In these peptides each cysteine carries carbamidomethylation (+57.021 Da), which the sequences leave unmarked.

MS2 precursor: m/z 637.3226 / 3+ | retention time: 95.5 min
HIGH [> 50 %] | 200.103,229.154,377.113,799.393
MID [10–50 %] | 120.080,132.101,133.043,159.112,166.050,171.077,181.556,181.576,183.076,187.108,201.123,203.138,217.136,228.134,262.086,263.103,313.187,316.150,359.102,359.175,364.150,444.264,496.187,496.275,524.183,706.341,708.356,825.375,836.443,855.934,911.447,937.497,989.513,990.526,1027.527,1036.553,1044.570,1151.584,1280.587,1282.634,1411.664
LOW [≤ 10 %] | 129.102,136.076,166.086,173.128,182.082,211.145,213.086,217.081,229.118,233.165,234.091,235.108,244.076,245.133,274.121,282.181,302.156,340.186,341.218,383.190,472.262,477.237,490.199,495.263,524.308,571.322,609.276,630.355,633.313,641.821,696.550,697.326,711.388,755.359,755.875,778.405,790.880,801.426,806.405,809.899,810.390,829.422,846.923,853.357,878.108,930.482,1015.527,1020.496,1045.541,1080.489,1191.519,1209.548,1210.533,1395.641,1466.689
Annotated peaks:
* 200.103 = b2
* 799.393 = y15 2+
* 855.934 = y16 2+
* 183.076 = b2-NH3
* 708.356 = y7
* 937.497 = y9
* 1151.584 = y11
* 132.101 = y1
* 1282.634 = y12
* 1411.664 = y13
* 313.187 = b3
* 706.341 = y13 2+
* 316.150 = internal-SVE
* 1036.553 = y10
* 911.447 = y17-NH3 2+
* 836.443 = y8
* 203.138 = y2
* 641.821 = y12 2+
* 755.875 = y14 2+
* 790.880 = y15-NH3 2+
* 846.923 = y16-H2O 2+
* 383.190 = b4-NH3
* 810.390 = b15-NH3 2+
* 697.326 = y13-H2O 2+
* 809.899 = b15-H2O 2+
* 633.313 = y12-NH3 2+
Call: AQISVEMDVTKPDLSAAL with a sodium ion in place of a proton (+21.982 Da) (unlocalised)
Chance of being right: 90%
Organism: Homo sapiens; Precursor neutral mass: 1908.946 Da

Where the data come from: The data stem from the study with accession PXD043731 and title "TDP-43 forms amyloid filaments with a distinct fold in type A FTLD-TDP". Taxon: Homo sapiens. Peptides were produced with chymotrypsin as the protease. Spectra from Orbitrap Eclipse, fragmentation method HCD.